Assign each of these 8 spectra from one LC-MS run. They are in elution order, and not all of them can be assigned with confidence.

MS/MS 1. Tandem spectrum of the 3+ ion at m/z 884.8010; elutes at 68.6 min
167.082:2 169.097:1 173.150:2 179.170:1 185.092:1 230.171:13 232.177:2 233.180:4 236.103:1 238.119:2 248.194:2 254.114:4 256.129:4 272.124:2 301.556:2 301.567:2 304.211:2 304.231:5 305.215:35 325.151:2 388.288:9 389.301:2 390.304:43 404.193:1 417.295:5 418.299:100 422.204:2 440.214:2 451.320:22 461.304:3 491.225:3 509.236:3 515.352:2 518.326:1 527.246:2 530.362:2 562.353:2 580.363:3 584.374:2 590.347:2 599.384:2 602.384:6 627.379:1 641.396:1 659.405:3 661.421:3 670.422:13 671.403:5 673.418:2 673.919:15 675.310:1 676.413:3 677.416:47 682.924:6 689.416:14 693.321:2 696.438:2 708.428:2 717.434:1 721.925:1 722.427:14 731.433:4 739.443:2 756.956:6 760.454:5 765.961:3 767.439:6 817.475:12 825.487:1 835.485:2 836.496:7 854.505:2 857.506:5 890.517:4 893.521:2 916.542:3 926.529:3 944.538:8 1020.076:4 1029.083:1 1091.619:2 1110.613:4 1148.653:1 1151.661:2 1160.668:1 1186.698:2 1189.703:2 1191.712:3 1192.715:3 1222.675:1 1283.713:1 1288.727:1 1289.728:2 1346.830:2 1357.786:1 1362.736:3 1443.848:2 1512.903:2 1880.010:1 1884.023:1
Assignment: (tmtpro)-LPSSPAS(ph)PSPK(tmtpro)GT(ph)PEK(tmtpro)
Probability: 65%
Runners-up: (tmtpro)-LPSSPASPS(ph)PK(tmtpro)GT(ph)PEK(tmtpro) (30%)
The fragments leave the site open.
Explained peaks, assuming the first: 167.08 [int. PS-H2O]; 169.10 [int. PA]; 185.09 [int. PS]; 238.12 [int. SPA-H2O]; 254.11 [int. PSS-H2O]; 256.13 [int. SPA]; 272.12 [int. PSS]; 305.22 [whole tag]; 390.30 [a1]; 418.30 [b1]; 440.21 [int. PSSPA]; 451.32 [y1]; 515.35 [b2]; 530.36 [int. PK(tmtpro)]; 562.35 [y2-H2O]; 580.36 [y2]; 584.37 [b3-H2O]; 602.38 [b3]; 659.41 [y3-H2O]; 661.42 [a4]; 671.40 [b4-H2O]; 673.92 [y7-H3PO4^2]; 677.42 [y3]; 689.42 [b4]; 717.43 [y8-H3PO4^2]; 760.45 [y4-H3PO4]; 765.96 [y9-H3PO4^2]; 817.48 [y5-H3PO4]; 857.51 [b6]; 926.53 [b7-H3PO4]; 1110.61 [b9-H3PO4]; 1346.83 [y7-H3PO4]

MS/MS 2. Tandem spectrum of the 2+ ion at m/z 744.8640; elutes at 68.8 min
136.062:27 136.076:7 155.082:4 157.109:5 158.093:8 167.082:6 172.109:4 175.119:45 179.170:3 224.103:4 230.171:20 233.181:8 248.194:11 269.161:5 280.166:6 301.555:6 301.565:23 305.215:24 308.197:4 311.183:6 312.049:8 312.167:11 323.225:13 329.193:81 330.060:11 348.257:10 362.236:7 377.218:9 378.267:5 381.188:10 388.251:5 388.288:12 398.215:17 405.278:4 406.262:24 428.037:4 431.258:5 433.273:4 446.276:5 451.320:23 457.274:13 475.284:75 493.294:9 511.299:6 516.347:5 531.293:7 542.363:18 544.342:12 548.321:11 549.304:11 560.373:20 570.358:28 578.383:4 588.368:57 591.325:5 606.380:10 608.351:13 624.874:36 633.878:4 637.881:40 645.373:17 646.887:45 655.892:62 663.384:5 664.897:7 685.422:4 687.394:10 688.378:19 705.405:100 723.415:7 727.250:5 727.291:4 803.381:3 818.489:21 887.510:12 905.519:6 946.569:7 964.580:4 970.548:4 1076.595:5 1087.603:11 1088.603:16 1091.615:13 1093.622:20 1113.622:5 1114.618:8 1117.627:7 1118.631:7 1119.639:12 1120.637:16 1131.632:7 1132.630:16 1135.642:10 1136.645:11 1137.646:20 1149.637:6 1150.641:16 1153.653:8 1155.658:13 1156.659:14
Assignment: (tmtpro)-TS(ph)LPPIS(ph)PGR
Probability: 90%
Runners-up: (tmtpro)-T(ph)SLPPIS(ph)PGR (10%)
The fragments leave the site open.
Explained peaks, assuming the first: 157.11 [y1-H2O]; 158.09 [y1-NH3]; 175.12 [y1]; 305.22 [whole tag]; 308.20 [int. LPP]; 311.18 [y3-H2O]; 312.17 [y3-NH3]; 329.19 [y3]; 378.27 [a1]; 398.22 [y4-H3PO4]; 406.26 [b1]; 475.28 [b2-H3PO4]; 511.30 [y5-H3PO4]; 588.37 [b3-H3PO4]; 608.35 [y6-H3PO4]; 685.42 [b4-H3PO4]; 705.41 [y7-H3PO4]; 803.38 [y7]; 818.49 [y8-H3PO4]

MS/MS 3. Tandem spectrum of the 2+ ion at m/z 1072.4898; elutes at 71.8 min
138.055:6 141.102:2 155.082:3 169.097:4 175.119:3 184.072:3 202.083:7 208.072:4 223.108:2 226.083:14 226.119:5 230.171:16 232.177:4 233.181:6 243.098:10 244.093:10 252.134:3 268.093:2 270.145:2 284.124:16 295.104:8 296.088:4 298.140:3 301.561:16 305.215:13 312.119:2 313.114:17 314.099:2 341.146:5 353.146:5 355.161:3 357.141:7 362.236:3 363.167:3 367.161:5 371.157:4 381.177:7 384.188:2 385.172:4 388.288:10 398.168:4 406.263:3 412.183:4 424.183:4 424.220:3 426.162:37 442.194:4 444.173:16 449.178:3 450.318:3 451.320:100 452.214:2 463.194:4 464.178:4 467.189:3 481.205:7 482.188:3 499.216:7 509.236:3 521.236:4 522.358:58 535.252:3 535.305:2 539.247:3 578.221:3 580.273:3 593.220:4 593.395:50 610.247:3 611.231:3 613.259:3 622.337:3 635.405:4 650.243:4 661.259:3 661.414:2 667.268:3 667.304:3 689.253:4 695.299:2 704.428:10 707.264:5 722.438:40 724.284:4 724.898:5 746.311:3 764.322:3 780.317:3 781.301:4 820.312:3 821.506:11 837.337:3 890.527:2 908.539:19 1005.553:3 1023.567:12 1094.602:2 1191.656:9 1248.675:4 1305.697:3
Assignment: (ac)-AENSLS(ph)DGGPADSVEAAK(tmtpro)
Probability: 98%
Explained peaks: 141.10 [int. PA-CO]; 155.08 [int. GP]; 169.10 [int. PA]; 184.07 [int. NS-H2O]; 202.08 [int. NS]; 226.08 [int. EN-H2O]; 226.12 [int. GPA]; 243.10 [b2]; 244.09 [int. EN]; 284.12 [int. PAD]; 305.22 [whole tag]; 341.15 [int. GPAD]; 357.14 [b3]; 371.16 [int. PADS]; 426.16 [b4-H2O]; 444.17 [b4]; 451.32 [y1]; 522.36 [y2]; 539.25 [b5-H2O]; 593.40 [y3]; 704.43 [y4-H2O]; 722.44 [y4]; 821.51 [y5]; 890.53 [y6-H2O]; 908.54 [y6]; 1005.55 [y7-H2O]; 1023.57 [y7]; 1094.60 [y8]; 1191.66 [y9]; 1248.68 [y10]; 1305.70 [y11]

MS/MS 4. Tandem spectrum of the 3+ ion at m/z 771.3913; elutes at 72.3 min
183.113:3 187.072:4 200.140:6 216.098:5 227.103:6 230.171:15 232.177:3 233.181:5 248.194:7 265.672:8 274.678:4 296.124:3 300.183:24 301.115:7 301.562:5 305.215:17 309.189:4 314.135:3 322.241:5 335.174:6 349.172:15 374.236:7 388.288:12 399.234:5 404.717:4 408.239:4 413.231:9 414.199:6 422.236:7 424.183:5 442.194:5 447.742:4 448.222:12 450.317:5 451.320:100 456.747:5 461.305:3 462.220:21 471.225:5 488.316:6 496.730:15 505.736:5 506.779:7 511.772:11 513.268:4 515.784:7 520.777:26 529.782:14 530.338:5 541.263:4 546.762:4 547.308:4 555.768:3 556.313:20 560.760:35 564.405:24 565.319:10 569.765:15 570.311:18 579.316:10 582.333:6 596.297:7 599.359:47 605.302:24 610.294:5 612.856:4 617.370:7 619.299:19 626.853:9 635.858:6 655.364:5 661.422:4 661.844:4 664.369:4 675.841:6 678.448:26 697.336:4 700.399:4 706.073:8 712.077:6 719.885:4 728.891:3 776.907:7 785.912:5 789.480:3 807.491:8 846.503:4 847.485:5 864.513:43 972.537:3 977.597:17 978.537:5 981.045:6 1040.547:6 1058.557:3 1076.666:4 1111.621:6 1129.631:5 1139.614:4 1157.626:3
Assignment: (tmtpro)-S(ph)RSPES(ph)QVIGENIK(tmtpro)
Probability: 80%
Runners-up: (tmtpro)-S(ph)RS(ph)PESQVIGENIK(tmtpro) (10%); (tmtpro)-SRS(ph)PES(ph)QVIGENIK(tmtpro) (10%)
The fragments leave the site open.
Explained peaks, assuming the first: 265.67 [b2-H3PO4^2]; 296.12 [int. SPE-H2O]; 301.12 [int. GEN]; 305.22 [whole tag]; 309.19 [b3-H3PO4^2]; 314.14 [int. SPE]; 349.17 [b3-H2O^2]; 414.20 [int. IGEN]; 422.24 [b5-H3PO4^2]; 451.32 [y1]; 462.22 [b5-H2O^2]; 471.23 [b5^2]; 505.74 [b6-H3PO4^2]; 530.34 [b2-H3PO4]; 564.41 [y2]; 569.77 [b7-H3PO4^2]; 617.37 [b3-H3PO4]; 619.30 [b8-H3PO4^2]; 661.42 [y3-NH3]; 675.84 [b9-H3PO4^2]; 678.45 [y3]; 697.34 [b3-H2O]; 789.48 [y4-H2O]; 807.49 [y4]; 846.50 [y5-H2O]; 847.49 [y5-NH3]; 864.51 [y5]; 977.60 [y6]; 1076.67 [y7]

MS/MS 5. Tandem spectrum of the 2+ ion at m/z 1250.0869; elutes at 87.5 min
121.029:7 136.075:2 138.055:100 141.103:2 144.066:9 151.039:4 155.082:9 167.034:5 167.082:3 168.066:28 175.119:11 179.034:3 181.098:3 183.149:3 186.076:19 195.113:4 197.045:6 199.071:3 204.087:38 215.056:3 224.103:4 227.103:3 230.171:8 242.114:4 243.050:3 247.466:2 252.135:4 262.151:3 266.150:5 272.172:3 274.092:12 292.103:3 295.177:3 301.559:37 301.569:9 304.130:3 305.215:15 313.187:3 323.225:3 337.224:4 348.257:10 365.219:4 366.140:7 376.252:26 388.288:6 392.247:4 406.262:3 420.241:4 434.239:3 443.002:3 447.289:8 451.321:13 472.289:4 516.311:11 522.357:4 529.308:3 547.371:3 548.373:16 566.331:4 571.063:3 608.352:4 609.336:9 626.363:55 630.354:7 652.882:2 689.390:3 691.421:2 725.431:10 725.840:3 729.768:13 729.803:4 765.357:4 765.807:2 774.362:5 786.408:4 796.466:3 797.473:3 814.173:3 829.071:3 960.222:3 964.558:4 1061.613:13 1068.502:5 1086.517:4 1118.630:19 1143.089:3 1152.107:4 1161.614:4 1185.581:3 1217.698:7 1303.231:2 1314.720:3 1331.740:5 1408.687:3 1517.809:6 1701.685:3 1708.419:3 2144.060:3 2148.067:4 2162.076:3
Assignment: (tmtpro)-AAS(ph)GGSS(ph)GENVGPPAAVPGPLSR
Probability: 60%
Runners-up: (tmtpro)-AAS(ph)GGS(ph)SGENVGPPAAVPGPLSR (35%)
The fragments leave the site open.
Explained peaks, assuming the first: 175.12 [y1]; 252.14 [int. GPP]; 262.15 [y2]; 266.15 [int. PPA]; 305.22 [whole tag]; 348.26 [a1]; 365.22 [int. PGPL]; 376.25 [b1]; 447.29 [b2]; 472.29 [y4]; 516.31 [b3-H3PO4]; 529.31 [y5]; 608.35 [y6-H2O]; 609.34 [y6-NH3]; 626.36 [y6]; 630.35 [b5-H3PO4]; 725.43 [y7]; 796.47 [y8]; 964.56 [y10]; 1061.61 [y11]; 1118.63 [y12]; 1217.70 [y13]; 1314.72 [y14-NH3]; 1331.74 [y14]; 1517.81 [y16]

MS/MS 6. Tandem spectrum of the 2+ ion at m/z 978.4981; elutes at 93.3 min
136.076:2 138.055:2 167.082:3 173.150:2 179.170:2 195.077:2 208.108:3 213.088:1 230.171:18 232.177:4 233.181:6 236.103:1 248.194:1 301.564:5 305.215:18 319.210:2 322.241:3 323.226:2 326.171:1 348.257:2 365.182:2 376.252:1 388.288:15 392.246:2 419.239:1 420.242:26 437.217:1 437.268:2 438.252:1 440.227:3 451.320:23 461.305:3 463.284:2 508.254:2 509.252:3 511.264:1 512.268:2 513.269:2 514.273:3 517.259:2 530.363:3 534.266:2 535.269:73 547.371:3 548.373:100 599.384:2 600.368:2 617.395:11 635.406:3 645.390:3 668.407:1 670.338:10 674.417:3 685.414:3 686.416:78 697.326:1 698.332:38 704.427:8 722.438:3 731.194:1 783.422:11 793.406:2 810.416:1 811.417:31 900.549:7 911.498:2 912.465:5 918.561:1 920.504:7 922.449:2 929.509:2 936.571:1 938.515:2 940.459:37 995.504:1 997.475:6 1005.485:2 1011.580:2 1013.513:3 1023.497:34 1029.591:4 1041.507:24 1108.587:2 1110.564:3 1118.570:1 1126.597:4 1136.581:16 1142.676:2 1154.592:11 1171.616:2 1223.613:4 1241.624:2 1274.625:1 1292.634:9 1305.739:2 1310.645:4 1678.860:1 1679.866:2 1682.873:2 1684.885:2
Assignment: (tmtpro)-DDYLETLSS(ph)PK(tmtpro)
Probability: 90%
Runners-up: (tmtpro)-DDYLETLS(ph)SPK(tmtpro) (10%)
The fragments leave the site open.
Explained peaks, assuming the first: 136.08 [immonium Y]; 305.22 [whole tag]; 392.25 [a1]; 420.24 [b1]; 451.32 [y1]; 517.26 [b2-H2O]; 530.36 [y2-H2O]; 535.27 [b2]; 548.37 [y2]; 617.40 [y3-H3PO4]; 670.34 [a3]; 698.33 [b3]; 704.43 [y4-H3PO4]; 783.42 [a4]; 793.41 [b4-H2O]; 811.42 [b4]; 912.47 [a5]; 918.56 [y6-H3PO4]; 922.45 [b5-H2O]; 929.51 [parent-H3PO4^2]; 940.46 [b5]; 1013.51 [a6]; 1023.50 [b6-H2O]; 1041.51 [b6]; 1126.60 [a7]; 1136.58 [b7-H2O]; 1154.59 [b7]; 1223.61 [b8-H2O]; 1241.62 [b8]; 1310.65 [b9-H3PO4]

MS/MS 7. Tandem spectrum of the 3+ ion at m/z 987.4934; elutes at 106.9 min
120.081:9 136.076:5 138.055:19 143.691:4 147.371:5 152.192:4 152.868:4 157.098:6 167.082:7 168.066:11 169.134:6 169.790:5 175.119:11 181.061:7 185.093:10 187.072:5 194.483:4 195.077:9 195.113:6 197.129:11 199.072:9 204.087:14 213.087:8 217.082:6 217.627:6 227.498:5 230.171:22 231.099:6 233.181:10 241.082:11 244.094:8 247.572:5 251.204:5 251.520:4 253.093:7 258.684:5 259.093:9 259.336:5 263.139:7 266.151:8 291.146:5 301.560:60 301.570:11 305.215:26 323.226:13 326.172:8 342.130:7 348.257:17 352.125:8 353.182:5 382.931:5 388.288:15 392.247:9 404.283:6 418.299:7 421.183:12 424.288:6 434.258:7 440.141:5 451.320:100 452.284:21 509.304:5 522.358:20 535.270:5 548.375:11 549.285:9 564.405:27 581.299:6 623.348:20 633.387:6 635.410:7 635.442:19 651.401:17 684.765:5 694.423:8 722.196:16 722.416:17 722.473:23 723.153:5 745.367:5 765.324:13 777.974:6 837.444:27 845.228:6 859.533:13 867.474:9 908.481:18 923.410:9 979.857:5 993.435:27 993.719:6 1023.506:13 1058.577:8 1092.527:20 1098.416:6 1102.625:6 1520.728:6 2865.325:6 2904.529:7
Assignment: (tmtpro)-FGNVDADS(ph)PVEETIQDHSALK(tmtpro)
Probability: 90%
Runners-up: (tmtpro)-FGNVDADSPVEET(ph)IQDHSALK(tmtpro) (10%)
The fragments leave the site open.
Explained peaks, assuming the first: 120.08 [immonium F]; 305.22 [whole tag]; 326.17 [int. PVE]; 424.29 [a1]; 451.32 [y1]; 452.28 [b1]; 509.30 [b2]; 564.41 [y2]; 623.35 [b3]; 635.44 [y3]; 694.42 [a4]; 722.42 [b4]; 722.47 [y4]; 837.44 [b5]; 859.53 [y5]; 908.48 [b6]; 1023.51 [b7]; 1092.53 [b8-H3PO4]; 1102.63 [y7]

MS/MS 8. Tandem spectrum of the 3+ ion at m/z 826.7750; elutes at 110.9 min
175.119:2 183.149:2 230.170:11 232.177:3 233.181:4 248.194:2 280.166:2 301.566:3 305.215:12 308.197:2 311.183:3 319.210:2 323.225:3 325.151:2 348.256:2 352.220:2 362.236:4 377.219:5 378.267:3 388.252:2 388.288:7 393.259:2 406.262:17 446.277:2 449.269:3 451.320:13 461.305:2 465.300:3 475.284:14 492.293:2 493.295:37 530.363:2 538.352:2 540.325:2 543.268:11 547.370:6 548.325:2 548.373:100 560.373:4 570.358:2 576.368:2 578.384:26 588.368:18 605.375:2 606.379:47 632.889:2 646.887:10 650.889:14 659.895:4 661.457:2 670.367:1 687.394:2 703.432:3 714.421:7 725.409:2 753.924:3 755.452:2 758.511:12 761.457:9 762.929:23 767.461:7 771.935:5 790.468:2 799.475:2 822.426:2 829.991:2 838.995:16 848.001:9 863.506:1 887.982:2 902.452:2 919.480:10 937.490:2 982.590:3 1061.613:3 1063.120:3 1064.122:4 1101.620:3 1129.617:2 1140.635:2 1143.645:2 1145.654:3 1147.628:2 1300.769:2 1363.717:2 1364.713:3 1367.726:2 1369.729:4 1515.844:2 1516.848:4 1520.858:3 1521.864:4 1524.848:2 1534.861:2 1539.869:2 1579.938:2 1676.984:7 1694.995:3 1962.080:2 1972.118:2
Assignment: (tmtpro)-TSLPPIS(ph)PGRYS(ph)PIPK(tmtpro)
Probability: 99%
Explained peaks: 305.22 [whole tag]; 308.20 [int. LPP]; 311.18 [int. PGR]; 378.27 [a1]; 406.26 [b1]; 451.32 [y1]; 465.30 [a2]; 475.28 [b2-H2O]; 493.30 [b2]; 530.36 [y2-H2O]; 548.37 [y2]; 578.38 [a3]; 588.37 [b3-H2O]; 606.38 [b3]; 646.89 [b10-H3PO4^2]; 650.89 [y9-H3PO4^2]; 661.46 [y3]; 703.43 [b4]; 758.51 [y4]; 887.98 [y13-H3PO4^2]; 982.59 [b7-H3PO4]; 1300.77 [y9-H3PO4]

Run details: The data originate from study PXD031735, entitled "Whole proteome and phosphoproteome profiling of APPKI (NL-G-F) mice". This one is from Mus musculus. Brains lysed, digested, labeled with 16 TMT tags and pooled; basic pH RP fractionation, 95% phosphopeptide enrichment and 5% whole proteome; nano-LC 2.5 h (proteome) or 4 h (phospho) gradient on Q Exactive HF. Recorded for this sample: material: brain. Digestion enzyme: trypsin. Tandem mass spectra were obtained on Q Exactive HF by means of HCD fragmentation.